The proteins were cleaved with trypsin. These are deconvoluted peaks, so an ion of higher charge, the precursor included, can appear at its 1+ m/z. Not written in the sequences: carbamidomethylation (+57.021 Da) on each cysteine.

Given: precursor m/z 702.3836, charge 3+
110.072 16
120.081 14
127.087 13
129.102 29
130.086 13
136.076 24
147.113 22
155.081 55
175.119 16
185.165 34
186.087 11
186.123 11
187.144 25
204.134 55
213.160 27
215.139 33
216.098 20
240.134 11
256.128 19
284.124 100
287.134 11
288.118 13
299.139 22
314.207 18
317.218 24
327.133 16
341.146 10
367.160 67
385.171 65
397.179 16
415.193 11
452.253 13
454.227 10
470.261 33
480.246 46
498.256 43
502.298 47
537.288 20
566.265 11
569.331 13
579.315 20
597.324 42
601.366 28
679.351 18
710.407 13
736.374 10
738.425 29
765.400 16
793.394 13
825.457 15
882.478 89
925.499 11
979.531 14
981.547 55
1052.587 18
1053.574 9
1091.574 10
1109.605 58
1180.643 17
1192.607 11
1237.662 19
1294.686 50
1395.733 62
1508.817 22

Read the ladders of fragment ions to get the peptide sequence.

Precursor neutral mass is 2104.129 Da (m/z 702.3836, charge state 3+).

Here is the y series, read from the C-terminus and starting from water plus a proton (19.018):
y1 147.113: +128.095 = K
y2 204.134: +57.021 = G
y3 317.218: +113.084 = L/I
y5 502.298: +185.080 = a gap, perhaps A + N, or G + Q
y6 601.366: +99.068 = V
y7 738.425: +137.059 = H
y8 825.457: +87.032 = S
y9 882.478: +57.021 = G
y10 981.547: +99.069 = V
y11 1052.587: +71.040 = A
y12 1109.605: +57.018 = G
y13 1180.643: +71.038 = A
y14 1237.662: +57.019 = G
y15 1294.686: +57.024 = G
y16 1395.733: +101.047 = T
y17 1508.817: +113.084 = L/I
Delta (MH+ - last y): 596.32 = an unassigned stretch

Reading from the N-terminal end, the b series starts at a proton (1.007):
b2 155.081: +154.074 = a gap, perhaps G + P
b3 284.124: +129.043 = E
b4 385.171: +101.047 = T
b5 498.256: +113.085 = L/I
b6 597.324: +99.068 = V
b7 710.407: +113.083 = L/I
b 925.499: +215.092 = a gap, perhaps N + T, or Q + S

Together the steps give (154.074 Da)ETLVLTGGAGAVGSHV(185.080 Da)LGK, with each open stretch written as its mass. Any L could be I.

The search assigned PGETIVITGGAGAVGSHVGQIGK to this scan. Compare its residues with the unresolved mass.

Gap 154.074 -> PG (154.074)
Gap 185.080 -> GQ (185.080)
Calculated mass 2104.128 Da; observed 2104.129 Da.

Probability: 0.99
Peak labels:
147.113	y_1
204.134	y_2
317.218	y_3
502.298	y_5
601.366	y_6
738.425	y_7
825.457	y_8
882.478	y_9
981.547	y_10
1052.587	y_11
1109.605	y_12
1180.643	y_13
1237.662	y_14
1294.686	y_15
1395.733	y_16
1508.817	y_17
155.081	b_2
284.124	b_3
385.171	b_4
498.256	b_5
597.324	b_6
710.407	b_7
925.499	b_10
129.102	y_1-H2O
130.086	y_1-NH3
186.123	y_2-H2O
367.160	b_4-H2O
480.246	b_5-H2O
579.315	b_6-H2O
127.087	a_2
256.128	a_3
470.261	a_5
569.331	a_6
185.165	int(IV-CO)
186.087	int(GQ)
187.144	int(TI-CO)
213.160	int(IV)
215.139	int(TI)
216.098	int(TGG)
287.134	int(TGGA)
288.118	int(GET)
314.207	int(TIV)
110.072	H immonium
1053.574	y_11 iso1